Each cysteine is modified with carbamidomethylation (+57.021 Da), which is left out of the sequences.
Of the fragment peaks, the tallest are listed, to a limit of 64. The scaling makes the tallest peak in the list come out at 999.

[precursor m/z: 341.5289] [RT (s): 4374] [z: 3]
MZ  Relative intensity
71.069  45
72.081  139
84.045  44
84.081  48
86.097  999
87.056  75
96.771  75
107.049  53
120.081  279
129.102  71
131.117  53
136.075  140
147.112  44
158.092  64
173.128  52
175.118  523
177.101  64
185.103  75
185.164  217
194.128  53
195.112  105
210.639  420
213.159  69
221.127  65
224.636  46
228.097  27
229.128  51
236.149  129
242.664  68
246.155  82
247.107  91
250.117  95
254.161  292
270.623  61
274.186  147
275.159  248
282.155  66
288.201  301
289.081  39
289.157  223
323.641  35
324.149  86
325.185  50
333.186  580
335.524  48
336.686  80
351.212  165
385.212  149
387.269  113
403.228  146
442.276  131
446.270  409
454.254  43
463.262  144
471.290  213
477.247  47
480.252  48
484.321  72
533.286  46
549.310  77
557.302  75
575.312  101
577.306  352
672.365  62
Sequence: PRPPELSAR (secure)
PTMs: none
Formula: C44H75N15O13
Mass error: -2.0 ppm
Backbone bonds with an ion: 8 of 8
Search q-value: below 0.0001
Residues the ladder does not order: none
Matched peaks:
| m/z | ion |
|---|---|
| 86.097 | imm. L/I |
| 333.186 | y3 |
| 175.118 | y1 |
| 446.270 | y4 |
| 577.306 | b5 |
| 254.161 | b2 |
| 289.157 | b5^2 |
| 351.212 | b3 |
| 385.212 | y7^2 |
| 463.262 | y8^2 |
| 236.149 | b2-H2O |
| 195.112 | int. PP |
| 575.312 | y5 |
| 246.155 | y2 |
| 336.686 | y6^2 |
| 549.310 | a5 |
| 557.302 | y5-H2O |
| 158.092 | y1-NH3 |
| 672.365 | y6 |
| 229.128 | y2-NH3 |
| 480.252 | int. RPPE |
| 335.524 | precursor-H2O^3 |
| 224.636 | b4^2 |
| 84.045 | imm. E-H2O |
| 454.254 | y8-H2O^2 |

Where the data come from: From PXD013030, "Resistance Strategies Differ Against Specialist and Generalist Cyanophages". Sample details: organism: Synechococcus; treatment: cyanophage infection. Proteolysis was carried out with trypsin. The spectra come from Q Exactive, and fragmentation was by HCD.